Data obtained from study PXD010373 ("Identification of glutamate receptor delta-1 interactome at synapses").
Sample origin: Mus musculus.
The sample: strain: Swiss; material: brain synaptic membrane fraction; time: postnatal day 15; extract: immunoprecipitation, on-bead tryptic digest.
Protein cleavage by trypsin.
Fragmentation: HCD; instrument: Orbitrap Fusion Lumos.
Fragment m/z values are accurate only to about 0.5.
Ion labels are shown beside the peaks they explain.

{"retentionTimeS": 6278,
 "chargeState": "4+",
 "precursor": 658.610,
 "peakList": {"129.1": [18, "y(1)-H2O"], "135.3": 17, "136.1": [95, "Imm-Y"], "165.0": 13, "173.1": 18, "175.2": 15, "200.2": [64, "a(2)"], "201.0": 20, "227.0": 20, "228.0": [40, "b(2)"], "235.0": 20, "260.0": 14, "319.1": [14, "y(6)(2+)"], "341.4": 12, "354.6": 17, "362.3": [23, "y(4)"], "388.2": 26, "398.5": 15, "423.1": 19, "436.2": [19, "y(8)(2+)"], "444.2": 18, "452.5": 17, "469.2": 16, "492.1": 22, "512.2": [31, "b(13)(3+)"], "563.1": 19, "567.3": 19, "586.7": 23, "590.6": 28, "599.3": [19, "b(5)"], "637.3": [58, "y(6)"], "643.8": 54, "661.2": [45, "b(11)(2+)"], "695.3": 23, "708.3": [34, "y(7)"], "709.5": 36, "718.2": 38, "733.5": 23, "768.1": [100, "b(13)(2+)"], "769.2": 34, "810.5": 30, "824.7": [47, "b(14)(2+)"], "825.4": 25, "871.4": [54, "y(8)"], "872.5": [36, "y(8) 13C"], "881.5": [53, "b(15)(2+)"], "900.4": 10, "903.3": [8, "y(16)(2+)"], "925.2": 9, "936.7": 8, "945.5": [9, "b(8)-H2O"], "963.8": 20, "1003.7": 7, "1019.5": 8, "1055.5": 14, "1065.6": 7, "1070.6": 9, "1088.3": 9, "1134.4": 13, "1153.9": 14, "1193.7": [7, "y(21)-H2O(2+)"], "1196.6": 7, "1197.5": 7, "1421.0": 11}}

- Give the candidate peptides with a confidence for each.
  NILEEVKHPFIVDLIYAFQTGGK
Est. probability: 99%

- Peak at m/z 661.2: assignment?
  At m/z 661.2 the ion is b(11)(2+), which denotes the first 11 residues (NILEEVKHPFI), charge 2+.

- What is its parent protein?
  Ribosomal protein S6 kinase beta-1 (Rps6kb1, Q8BSK8), residues 145 to 167.

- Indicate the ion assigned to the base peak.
  m/z 768.1 is identified as b(13)(2+), representing the first 13 residues (NILEEVKHPFIVD), charge 2+.

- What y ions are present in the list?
  y4, y6, y7, y8 and y16.